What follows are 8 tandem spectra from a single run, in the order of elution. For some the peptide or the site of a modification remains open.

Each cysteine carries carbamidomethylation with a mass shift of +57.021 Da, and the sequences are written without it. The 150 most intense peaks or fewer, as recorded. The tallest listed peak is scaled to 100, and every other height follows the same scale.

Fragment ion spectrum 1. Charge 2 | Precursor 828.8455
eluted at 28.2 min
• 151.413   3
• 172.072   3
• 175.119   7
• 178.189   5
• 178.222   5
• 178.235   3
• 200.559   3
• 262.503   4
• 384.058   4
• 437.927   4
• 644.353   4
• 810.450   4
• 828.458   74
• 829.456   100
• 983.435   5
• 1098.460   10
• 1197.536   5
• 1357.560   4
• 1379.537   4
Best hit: NGGACVDGVNTYNCR
Confidence in the match: 0.90
Close rivals: none found
Mods: only the fixed ones
Elemental formula: C64H101N23O25S2
Theoretical neutral mass: 1655.6780 Da
Matched intensity: 13%
Fragment assignments: b(2) 172.072 | y(1) 175.119 | y(8) 983.435 | y(9) 1098.460 | y(10) 1197.536 | y(11) 1357.560

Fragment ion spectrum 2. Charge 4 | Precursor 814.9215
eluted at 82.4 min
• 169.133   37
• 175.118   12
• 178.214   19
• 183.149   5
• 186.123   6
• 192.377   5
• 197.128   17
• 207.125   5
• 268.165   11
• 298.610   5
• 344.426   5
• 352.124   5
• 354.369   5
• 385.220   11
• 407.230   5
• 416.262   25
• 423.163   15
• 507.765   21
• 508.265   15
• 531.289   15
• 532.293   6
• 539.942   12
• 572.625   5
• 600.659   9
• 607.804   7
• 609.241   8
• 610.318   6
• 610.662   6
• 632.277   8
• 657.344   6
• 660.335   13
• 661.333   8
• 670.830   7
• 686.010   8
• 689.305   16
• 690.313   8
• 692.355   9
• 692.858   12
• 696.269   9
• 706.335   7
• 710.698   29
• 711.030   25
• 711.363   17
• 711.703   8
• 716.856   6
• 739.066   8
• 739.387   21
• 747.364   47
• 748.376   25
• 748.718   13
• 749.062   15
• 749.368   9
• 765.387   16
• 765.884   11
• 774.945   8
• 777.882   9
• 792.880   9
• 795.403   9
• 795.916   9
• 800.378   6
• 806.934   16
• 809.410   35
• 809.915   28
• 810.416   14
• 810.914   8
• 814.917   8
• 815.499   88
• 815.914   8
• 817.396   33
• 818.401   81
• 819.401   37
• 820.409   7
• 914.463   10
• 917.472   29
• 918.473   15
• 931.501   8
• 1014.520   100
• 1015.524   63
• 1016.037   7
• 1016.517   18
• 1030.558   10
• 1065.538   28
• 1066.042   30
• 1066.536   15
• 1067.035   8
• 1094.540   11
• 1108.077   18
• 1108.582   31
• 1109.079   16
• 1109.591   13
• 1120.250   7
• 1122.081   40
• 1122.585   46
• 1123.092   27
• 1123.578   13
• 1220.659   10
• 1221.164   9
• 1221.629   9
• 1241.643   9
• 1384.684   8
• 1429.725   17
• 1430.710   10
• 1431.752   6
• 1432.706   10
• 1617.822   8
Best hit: RLDSCGKPGELGLPHPLSTGGLPVASEDGALR
Confidence in the match: 0.99
Close rivals: none found
Mods: only the fixed ones
Elemental formula: C139H230N42O46S
Theoretical neutral mass: 3255.6670 Da
Matched intensity: 64%
Fragment assignments: internal PV-CO 169.133 | y(1) 175.118 | internal GK 186.123 | internal PV 197.128 | internal GLP 268.165 | b(3) 385.220 | y(4) 416.262 | y(10)++ 507.765 | y(10)++ isotope 508.265 | y(5) 531.289 | y(5) isotope 532.293 | b(15)+++ 539.942 | b(5) 632.277 | y(6) 660.335 | y(6) isotope 661.333 | b(6) 689.305 | b(6) isotope 690.313 | b(13)++ 692.355 | b(13)++ isotope 692.858 | b(21)+++ 710.698 | b(21)+++ isotope 711.030 | b(21)+++ 2nd isotope 711.363 | b(21)+++ 3rd isotope 711.703 | y(7) 747.364 | b(7)-NH3 800.378 | b(15)++ 809.410 | b(15)++ isotope 809.915 | b(15)++ 2nd isotope 810.416 | b(15)++ 3rd isotope 810.914 | b(7) 817.396 | y(8) 818.401 | y(8) isotope 819.401 | y(8) 2nd isotope 820.409 | b(8) 914.463 | y(9) 917.472 | y(9) isotope 918.473 | y(10) 1014.520 | y(10) isotope 1015.524 | b(21)++ 1065.538 | b(21)++ isotope 1066.042 | b(21)++ 2nd isotope 1066.536 | b(21)++ 3rd isotope 1067.035 | b(22)++ 1122.081 | b(22)++ isotope 1122.585 | b(22)++ 2nd isotope 1123.092 | y(25)++ 1220.659 | y(25)++ isotope 1221.164 | y(13) 1241.643 | y(28)-NH3++ 1384.684 | y(15) 1429.725 | b(15) 1617.822

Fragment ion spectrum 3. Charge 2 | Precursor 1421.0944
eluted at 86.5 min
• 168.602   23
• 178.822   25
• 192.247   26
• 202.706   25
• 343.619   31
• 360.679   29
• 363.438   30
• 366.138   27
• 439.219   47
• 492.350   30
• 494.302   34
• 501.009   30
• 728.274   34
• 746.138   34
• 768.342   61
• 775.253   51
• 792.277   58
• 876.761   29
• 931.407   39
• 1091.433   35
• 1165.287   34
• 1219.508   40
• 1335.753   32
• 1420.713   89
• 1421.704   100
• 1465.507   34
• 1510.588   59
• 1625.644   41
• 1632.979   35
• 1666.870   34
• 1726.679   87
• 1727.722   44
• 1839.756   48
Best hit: SM(+15.99)DEANQPLLTDQYQCYAEEYEK
Confidence in the match: 0.90
Close rivals: none found
Mods: oxidation on M2
Elemental formula: C120H177N29O47S2
Theoretical neutral mass: 2840.1793 Da
Matched intensity: 41%
Fragment assignments: y(3) 439.219 | y(6) 768.342 | b(7)-NH3 775.253 | b(7) 792.277 | y(7) 931.407 | y(8) 1091.433 | y(9) 1219.508 | y(11) 1510.588 | y(12) 1625.644 | y(13) 1726.679 | y(14) 1839.756

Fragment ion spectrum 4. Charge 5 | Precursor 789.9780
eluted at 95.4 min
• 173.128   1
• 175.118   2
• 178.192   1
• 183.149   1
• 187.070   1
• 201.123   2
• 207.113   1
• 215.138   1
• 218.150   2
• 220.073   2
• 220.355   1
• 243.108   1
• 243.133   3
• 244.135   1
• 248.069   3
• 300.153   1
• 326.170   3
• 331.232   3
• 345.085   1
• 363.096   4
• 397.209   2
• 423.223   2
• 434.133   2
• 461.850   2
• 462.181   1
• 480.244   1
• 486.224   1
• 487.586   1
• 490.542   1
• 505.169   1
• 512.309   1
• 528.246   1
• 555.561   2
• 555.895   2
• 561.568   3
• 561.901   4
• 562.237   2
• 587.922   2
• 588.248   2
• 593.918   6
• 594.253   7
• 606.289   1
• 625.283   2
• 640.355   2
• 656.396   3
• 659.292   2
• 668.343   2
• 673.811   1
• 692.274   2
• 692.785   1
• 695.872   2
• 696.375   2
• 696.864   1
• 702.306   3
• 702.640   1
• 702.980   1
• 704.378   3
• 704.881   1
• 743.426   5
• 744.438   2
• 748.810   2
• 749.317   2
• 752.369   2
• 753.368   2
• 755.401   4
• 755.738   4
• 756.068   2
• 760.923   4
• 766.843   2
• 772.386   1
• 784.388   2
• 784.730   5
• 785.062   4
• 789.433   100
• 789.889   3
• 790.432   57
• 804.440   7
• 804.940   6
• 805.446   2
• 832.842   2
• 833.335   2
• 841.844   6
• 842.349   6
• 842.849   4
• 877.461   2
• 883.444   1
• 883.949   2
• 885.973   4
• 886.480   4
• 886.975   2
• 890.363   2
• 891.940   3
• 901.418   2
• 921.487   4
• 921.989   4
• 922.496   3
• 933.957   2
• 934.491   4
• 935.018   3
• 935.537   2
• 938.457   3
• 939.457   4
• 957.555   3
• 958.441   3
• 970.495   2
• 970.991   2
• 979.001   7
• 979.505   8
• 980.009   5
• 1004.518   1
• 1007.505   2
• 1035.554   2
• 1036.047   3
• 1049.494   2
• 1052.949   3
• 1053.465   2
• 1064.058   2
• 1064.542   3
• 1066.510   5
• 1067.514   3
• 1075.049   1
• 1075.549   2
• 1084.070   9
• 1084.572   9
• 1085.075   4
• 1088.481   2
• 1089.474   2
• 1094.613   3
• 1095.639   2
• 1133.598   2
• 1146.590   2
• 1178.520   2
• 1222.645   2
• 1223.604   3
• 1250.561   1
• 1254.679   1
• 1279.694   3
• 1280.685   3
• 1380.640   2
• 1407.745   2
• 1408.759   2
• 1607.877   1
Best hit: CSDAAGYPHATHDLEGPPLDAYSIQGQHTISPLDLAK
Confidence in the match: 0.99
Close rivals: none found
Mods: only the fixed ones
Elemental formula: C172H261N47O58S
Theoretical neutral mass: 3944.8639 Da
Matched intensity: 45%
Fragment assignments: internal DA 187.070 | y(2)-NH3 201.123 | internal TI 215.138 | y(2) 218.150 | a(2) 220.073 | internal LE 243.133 | internal LE isotope 244.135 | b(2) 248.069 | internal LEG 300.153 | internal PLD 326.170 | y(3) 331.232 | b(3)-H2O 345.085 | b(3) 363.096 | internal LEGP 397.209 | internal PPLD 423.223 | b(4) 434.133 | b(13)+++ 461.850 | b(13)+++ isotope 462.181 | b(5) 505.169 | b(16)+++ 561.568 | b(16)+++ isotope 561.901 | b(16)+++ 2nd isotope 562.237 | b(17)+++ 593.918 | b(17)+++ isotope 594.253 | y(12)++ 640.355 | y(6) 656.396 | internal PHATHD 659.292 | b(13)++ 692.274 | y(13)-NH3++ 695.872 | y(13)-NH3++ isotope 696.375 | b(20)+++ 702.306 | b(20)+++ isotope 702.640 | b(20)+++ 2nd isotope 702.980 | y(13)++ 704.378 | y(13)++ isotope 704.881 | y(7) 743.426 | b(14)++ 748.810 | b(14)++ isotope 749.317 | y(21)+++ 755.401 | y(21)+++ isotope 755.738 | y(21)+++ 2nd isotope 756.068 | y(14)++ 760.923 | y(15)++ 804.440 | y(15)++ isotope 804.940 | y(15)++ 2nd isotope 805.446 | b(16)-H2O++ 832.842 | b(16)++ 841.844 | b(16)++ isotope 842.349 | b(16)++ 2nd isotope 842.849 | y(16)-NH3++ 877.461 | y(16)++ 885.973 | y(16)++ isotope 886.480 | y(16)++ 2nd isotope 886.975 | b(17)++ 890.363 | y(17)++ 921.487 | y(17)++ isotope 921.989 | y(17)++ 2nd isotope 922.496 | y(9) 957.555 | y(18)-NH3++ 970.495 | y(18)-NH3++ isotope 970.991 | y(18)++ 979.001 | y(18)++ isotope 979.505 | y(18)++ 2nd isotope 980.009 | y(19)++ 1035.554 | y(19)++ isotope 1036.047 | b(20)++ 1052.949 | y(20)-H2O++ 1075.049 | y(20)-NH3++ 1075.549 | y(20)++ 1084.070 | y(20)++ isotope 1084.572 | y(20)++ 2nd isotope 1085.075 | b(21)++ 1088.481 | y(10) 1094.613 | y(12) 1279.694 | y(13) 1407.745 | y(13) isotope 1408.759 | y(15) 1607.877

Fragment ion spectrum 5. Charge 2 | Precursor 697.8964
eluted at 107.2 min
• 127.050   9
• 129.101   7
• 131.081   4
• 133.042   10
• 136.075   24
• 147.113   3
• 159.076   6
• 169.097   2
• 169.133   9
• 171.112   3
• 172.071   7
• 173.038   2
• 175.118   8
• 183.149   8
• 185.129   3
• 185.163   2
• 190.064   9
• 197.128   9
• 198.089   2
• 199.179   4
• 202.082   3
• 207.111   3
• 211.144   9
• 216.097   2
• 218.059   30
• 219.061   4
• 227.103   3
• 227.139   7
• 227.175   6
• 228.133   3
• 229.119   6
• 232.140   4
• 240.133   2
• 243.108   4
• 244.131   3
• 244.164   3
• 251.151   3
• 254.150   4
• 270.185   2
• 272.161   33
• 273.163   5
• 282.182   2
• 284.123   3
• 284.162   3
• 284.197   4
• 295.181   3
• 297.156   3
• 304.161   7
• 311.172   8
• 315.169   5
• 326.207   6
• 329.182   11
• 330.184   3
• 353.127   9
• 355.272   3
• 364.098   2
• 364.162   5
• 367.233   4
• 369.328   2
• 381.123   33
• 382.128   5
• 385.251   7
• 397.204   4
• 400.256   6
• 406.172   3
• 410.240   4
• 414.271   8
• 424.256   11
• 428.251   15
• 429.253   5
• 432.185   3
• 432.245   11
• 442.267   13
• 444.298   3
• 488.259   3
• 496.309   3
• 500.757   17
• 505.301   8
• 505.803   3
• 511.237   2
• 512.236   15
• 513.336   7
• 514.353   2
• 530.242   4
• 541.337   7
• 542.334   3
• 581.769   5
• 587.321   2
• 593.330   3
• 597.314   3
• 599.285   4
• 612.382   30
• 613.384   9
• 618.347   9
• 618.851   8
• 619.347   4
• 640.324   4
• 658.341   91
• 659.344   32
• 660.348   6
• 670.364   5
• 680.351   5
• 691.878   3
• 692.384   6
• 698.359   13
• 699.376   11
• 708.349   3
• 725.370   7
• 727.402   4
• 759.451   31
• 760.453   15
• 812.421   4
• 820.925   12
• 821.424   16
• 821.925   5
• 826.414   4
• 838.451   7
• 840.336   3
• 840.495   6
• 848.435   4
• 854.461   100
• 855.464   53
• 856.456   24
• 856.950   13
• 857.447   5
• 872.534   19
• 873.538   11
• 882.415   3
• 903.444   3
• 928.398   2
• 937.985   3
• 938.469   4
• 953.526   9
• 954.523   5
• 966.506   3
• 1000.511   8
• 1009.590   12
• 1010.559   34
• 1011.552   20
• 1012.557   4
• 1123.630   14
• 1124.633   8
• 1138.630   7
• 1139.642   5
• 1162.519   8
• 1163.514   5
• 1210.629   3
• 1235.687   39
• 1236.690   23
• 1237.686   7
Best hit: SAILGVPVPEGLDK
Confidence in the match: 0.99
Close rivals: none found
Mods: none
Elemental formula: C63H107N15O20
Theoretical neutral mass: 1393.7817 Da
Matched intensity: 37%
Fragment assignments: y(1)-H2O 129.101 | a(2) 131.081 | y(1) 147.113 | b(2) 159.076 | y(2)-H2O 244.131 | a(3) 244.164 | b(3)-H2O 254.150 | b(3) 272.161 | b(3) isotope 273.163 | internal PEG 284.123 | internal ILG 284.197 | b(4)-H2O 367.233 | b(4) 385.251 | a(5) 414.271 | b(5)-H2O 424.256 | y(4) 432.245 | b(5) 442.267 | internal PEGLD 512.236 | a(6) 513.336 | b(6) 541.337 | internal PVPEGL 593.330 | y(6)-H2O 640.324 | y(6) 658.341 | y(6) isotope 659.344 | y(6) 2nd isotope 660.348 | y(8) 854.461 | y(8) isotope 855.464 | y(9) 953.526 | y(9) isotope 954.523 | y(10) 1010.559 | y(11) 1123.630 | y(11) isotope 1124.633

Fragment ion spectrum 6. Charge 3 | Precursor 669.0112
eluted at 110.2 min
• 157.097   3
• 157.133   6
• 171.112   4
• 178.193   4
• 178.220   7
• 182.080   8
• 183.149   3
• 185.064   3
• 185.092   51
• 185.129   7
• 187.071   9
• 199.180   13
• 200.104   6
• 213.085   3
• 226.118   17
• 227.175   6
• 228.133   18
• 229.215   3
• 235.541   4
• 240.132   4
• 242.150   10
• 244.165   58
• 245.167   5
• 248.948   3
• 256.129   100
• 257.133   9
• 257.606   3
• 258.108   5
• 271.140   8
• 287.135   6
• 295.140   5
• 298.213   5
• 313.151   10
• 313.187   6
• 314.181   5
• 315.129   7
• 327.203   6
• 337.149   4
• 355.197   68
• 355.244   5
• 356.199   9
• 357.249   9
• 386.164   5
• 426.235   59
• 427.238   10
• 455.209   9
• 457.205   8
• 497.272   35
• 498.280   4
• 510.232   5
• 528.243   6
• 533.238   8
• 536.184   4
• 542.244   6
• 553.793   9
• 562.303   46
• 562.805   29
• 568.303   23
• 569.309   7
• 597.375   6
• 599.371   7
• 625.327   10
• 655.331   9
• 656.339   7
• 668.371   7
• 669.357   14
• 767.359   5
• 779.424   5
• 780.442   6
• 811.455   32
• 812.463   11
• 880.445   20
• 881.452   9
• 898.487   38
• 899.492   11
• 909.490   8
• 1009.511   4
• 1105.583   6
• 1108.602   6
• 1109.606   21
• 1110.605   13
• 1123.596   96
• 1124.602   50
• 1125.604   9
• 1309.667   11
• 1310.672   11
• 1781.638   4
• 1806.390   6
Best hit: (+42.01)-AAAVAAAGAGEPQSPDELLPK
Confidence in the match: 0.99
Close rivals: none found
Mods: acetylation on the N-terminus
Elemental formula: C87H141N23O31
Theoretical neutral mass: 2004.0164 Da
Matched intensity: 78%
Fragment assignments: a(2) 157.097 | internal AV 171.112 | b(2) 185.092 | internal GE 187.071 | internal LL-CO 199.180 | internal AAG 200.104 | internal PD 213.085 | internal PQ 226.118 | internal LL 227.175 | a(3) 228.133 | internal AAV 242.150 | y(2) 244.165 | y(2) isotope 245.167 | b(3) 256.129 | b(3) isotope 257.133 | internal AGE 258.108 | internal AAAG 271.140 | internal PQS-H2O 295.140 | internal PQS 313.151 | internal AAVA 313.187 | internal GAGE 315.129 | a(4) 327.203 | b(4) 355.197 | b(4) isotope 356.199 | y(3) 357.249 | b(5) 426.235 | b(5) isotope 427.238 | b(6) 497.272 | y(10)-NH3++ 553.793 | y(10)++ 562.303 | y(10)++ isotope 562.805 | b(7) 568.303 | b(7) isotope 569.309 | y(5) 599.371 | b(8) 625.327 | y(12)++ 655.331 | y(7) 811.455 | y(7) isotope 812.463 | y(8) 898.487 | y(8) isotope 899.492 | y(9)-NH3 1009.511 | y(10)-H2O 1105.583 | y(10) 1123.596 | y(10) isotope 1124.602 | y(10) 2nd isotope 1125.604 | y(12) 1309.667 | y(12) isotope 1310.672

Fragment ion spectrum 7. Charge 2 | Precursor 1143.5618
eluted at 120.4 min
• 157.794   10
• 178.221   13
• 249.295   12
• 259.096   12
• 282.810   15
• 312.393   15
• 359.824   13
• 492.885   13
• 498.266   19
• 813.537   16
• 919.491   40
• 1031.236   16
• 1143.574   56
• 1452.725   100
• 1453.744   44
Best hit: FGSSVAGDIPTGFMPPQVPEPR
Confidence in the match: 0.60
Close rivals: none found
Fragment assignments: y(4) 498.266 | y(8) 919.491 | y(13) 1452.725

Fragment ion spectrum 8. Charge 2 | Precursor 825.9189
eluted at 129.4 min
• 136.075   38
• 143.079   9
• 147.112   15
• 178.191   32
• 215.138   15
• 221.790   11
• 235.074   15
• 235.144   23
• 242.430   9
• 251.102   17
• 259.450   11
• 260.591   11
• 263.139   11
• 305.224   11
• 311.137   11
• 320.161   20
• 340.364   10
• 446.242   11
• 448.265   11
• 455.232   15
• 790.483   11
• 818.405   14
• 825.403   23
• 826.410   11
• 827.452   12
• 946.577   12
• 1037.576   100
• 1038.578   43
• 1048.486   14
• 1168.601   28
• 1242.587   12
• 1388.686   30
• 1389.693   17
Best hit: VYGYMPLLYTQFR
Confidence in the match: 0.90
Close rivals: none found
Mods: none
Elemental formula: C80H115N17O19S
Theoretical neutral mass: 1649.8276 Da
Matched intensity: 49%
Fragment assignments: imm. Y 136.075 | a(2) 235.144 | b(2) 263.139 | b(3) 320.161 | y(8) 1037.576 | y(8) isotope 1038.578 | y(9) 1168.601 | y(11) 1388.686 | y(11) isotope 1389.693

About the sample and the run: The origin of the sample is Homo sapiens. Experimental condition: material: retinal pigment epithelium, organelle-enriched fraction; clinical group: early AMD (Minnesota Grading System stage 2). Proteolysis: trypsin. The peptides were measured on Orbitrap Fusion Lumos.